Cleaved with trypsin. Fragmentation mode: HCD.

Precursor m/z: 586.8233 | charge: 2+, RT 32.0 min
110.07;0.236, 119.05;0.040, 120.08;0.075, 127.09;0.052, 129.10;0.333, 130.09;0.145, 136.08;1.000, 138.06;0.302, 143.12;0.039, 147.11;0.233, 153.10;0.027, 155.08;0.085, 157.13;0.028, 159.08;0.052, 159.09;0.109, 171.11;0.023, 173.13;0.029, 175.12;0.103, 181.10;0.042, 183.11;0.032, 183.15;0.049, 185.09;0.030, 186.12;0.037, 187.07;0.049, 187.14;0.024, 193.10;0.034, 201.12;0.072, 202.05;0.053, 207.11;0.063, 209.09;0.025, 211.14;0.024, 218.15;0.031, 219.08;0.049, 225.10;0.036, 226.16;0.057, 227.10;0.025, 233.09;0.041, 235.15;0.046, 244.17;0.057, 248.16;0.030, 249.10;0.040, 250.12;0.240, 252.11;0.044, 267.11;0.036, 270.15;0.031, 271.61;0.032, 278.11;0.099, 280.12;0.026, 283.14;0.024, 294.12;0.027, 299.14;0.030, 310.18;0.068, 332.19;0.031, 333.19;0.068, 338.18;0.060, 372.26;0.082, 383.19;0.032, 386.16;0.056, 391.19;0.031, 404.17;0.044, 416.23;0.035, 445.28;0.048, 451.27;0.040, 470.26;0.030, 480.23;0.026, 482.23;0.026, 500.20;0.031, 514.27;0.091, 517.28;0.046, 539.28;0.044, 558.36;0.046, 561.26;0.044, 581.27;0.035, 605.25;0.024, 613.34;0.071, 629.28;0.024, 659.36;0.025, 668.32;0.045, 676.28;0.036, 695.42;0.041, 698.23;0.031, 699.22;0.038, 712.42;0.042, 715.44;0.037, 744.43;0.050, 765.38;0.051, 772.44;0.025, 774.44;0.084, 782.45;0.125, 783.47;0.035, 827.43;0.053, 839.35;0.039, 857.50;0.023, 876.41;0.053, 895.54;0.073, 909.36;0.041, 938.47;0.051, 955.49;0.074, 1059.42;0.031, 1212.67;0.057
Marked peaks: 147.11 -> y1 +K, 218.15 -> y2 +A, 332.19 -> y3 +N, 445.28 -> y4 +L, 558.36 -> y5 +L, 695.42 -> y6 +H, 782.45 -> y7 +S, 895.54 -> y8 +I, 278.11 -> b2 +NY, 391.19 -> b3 +I, 129.10 -> y1-H2O, 130.09 -> y1-NH3, 201.12 -> y2-NH3, 938.47 -> b8-NH3, 250.12 -> a2, 338.18 -> ISH internal, 451.27 -> ISHL internal, 110.07 -> Imm-H, 136.08 -> Imm-Y
Possible identities:
1. NYISHLLNAK	0.50
2. NYISHILNAK	0.50
These differ only by I and L, which have the same mass.
Measured neutral mass: 1171.632 Da